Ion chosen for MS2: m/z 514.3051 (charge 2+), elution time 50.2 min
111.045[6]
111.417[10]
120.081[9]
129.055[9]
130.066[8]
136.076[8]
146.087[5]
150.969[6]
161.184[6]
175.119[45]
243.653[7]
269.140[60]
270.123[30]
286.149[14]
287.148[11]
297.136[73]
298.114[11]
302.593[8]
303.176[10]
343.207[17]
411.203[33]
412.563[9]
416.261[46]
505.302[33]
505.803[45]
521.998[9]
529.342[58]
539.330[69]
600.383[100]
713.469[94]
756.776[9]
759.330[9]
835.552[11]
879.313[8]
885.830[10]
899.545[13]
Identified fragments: 175.119 -> y1; 286.149 -> y2-NH3; 287.148 -> a2; 297.136 -> b2-H2O; 298.114 -> b2-NH3; 303.176 -> y2; 411.203 -> b3-NH3; 416.261 -> y3; 505.302 -> p-H2O(2+); 529.342 -> y4; 600.383 -> y5; 713.469 -> y6; 899.545 -> y7
Plausible peptides:
1) QWIALLQR [very strong, 99%]
Formula: C48H78N14O11
Theoretical neutral mass: 1026.5974 Da
Precursor mass error: -1.8 ppm
Intensity explained: 60%
Protein's organism: Homo sapiens
Observed mass: 1026.596 Da

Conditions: The sample under study is from Homo sapiens. The protease used was trypsin. Fragmentation: HCD.